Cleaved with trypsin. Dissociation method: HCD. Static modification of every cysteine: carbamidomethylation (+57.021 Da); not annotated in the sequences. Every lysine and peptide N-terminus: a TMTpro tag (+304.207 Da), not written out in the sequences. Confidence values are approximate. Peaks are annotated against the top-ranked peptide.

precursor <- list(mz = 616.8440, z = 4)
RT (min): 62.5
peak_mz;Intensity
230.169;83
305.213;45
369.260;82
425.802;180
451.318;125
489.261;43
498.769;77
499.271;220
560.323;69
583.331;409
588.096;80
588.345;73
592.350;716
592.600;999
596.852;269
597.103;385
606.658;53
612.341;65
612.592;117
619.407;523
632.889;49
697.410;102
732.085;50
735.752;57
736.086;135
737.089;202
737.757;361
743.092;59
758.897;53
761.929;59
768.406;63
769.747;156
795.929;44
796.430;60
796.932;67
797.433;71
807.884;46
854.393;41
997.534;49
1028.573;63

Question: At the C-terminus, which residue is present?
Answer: Lysine, i.e. K.

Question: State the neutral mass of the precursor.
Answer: A neutral mass of 2463.347 Da follows from (m/z − 1.00728) × 4.

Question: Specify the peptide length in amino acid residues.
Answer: The peptide has 13 residues.

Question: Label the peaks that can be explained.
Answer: [(305.21, "whole tag"), (369.26, "b(1)++"), (425.80, "b(2)++"), (451.32, "y(1)+"), (560.32, "b(9)+++"), (592.35, "prec-H3PO4++++"), (592.60, "prec-H3PO4++++ 13C"), (612.34, "prec-H2O++++"), (612.59, "prec-NH3++++"), (619.41, "y(3)+"), (632.89, "b(6)++"), (697.41, "b(7)++"), (758.90, "y(11)-H3PO4++"), (761.93, "b(8)++"), (807.88, "y(11)++")]

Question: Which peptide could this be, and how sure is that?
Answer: KLPTSEEERS[Phospho]PAK (confidence 98%)

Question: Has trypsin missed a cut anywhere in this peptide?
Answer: Cleavage did not occur after K1 and R9; the total is 2.

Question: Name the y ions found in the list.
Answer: y1, y3 and y11.